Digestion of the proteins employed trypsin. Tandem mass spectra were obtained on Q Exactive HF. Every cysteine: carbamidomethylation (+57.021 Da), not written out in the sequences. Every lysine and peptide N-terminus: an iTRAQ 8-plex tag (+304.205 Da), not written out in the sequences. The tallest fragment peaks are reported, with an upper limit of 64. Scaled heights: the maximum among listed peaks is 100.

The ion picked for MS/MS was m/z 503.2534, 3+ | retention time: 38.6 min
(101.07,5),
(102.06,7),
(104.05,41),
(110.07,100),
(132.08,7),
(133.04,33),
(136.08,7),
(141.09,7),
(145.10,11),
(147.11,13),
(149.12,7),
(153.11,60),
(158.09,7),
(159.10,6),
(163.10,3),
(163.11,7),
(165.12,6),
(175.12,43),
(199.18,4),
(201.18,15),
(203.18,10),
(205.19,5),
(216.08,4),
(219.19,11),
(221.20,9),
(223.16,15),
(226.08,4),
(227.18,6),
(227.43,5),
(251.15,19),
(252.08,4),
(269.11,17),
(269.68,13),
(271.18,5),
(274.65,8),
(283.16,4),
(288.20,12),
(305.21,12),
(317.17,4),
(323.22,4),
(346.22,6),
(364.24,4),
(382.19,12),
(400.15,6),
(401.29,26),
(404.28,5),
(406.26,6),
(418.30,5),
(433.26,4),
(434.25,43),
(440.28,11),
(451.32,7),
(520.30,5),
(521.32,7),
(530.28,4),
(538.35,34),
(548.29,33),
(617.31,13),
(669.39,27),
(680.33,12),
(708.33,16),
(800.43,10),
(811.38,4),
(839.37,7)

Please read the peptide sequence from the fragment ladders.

A precursor at m/z 503.2534 with charge 3+ means a neutral mass of 1506.738 Da.

In the y series, reading runs from the C-terminus and begins at water plus a proton (19.018):
y1 175.12: +156.10 = R
y2 288.20: +113.08 = L/I
y3 401.29: +113.09 = L/I
y4 538.35: +137.06 = H
y5 669.39: +131.04 = M
y6 800.43: +131.04 = M
From the last y ion to the intact peptide (MH+): 707.32 = a gap (residues unknown)

b series, N-terminal residue first, counted from a proton (1.007):
b1 434.25: +433.24 = E with the terminal +304.21
b2 548.29: +114.04 = N
b3 708.33: +160.04 = C(+57.02)
b4 839.37: +131.04 = M

matched_peptide = ENCMMHLLR; calculated_mass = 1506.741 Da. Caveat: nothing in these steps tells L from I.

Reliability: very high, 99%
Matched peaks: imm E (102.06), imm M (104.05), imm H (110.07), imm C(cam) (133.04), y1-NH3 (158.09), y1 (175.12), int LL-CO (199.18), int HL-CO (223.16), int LL (227.18), int HL (251.15), int MH (269.11), y4 2+ (269.68), y2-NH3 (271.18), y2 (288.20), int MHL (382.19), int MMH (400.15), y3 (401.29), a1 (406.26), b1 (434.25), a2 (520.30), y4-NH3 (521.32), b2-H2O (530.28), y4 (538.35), b2 (548.29), y5 (669.39), a3 (680.33), b3 (708.33), y6 (800.43), a4 (811.38), b4 (839.37)